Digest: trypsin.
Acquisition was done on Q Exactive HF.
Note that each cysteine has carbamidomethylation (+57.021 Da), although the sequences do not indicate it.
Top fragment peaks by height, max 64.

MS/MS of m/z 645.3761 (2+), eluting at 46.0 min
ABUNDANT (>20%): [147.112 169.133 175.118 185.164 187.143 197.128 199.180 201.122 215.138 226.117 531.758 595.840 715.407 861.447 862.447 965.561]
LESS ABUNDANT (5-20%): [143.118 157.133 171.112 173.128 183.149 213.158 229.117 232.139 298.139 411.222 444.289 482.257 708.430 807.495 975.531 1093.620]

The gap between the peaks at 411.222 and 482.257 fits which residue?
The gap amounts to 71.035; the matching residue is alanine (A) at residue mass 71.037.

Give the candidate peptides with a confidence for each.
VPQSAVLLATYK (99%)

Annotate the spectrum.
147.112 (y1); 169.133 (a2); 197.128 (b2); 411.222 (y3); 482.257 (y4); 595.840 (y11(2+)); 708.430 (y6); 807.495 (y7); 965.561 (y9); 1093.620 (y10)

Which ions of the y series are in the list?
y1, y3, y4, y6, y7, y9, y10 and y11.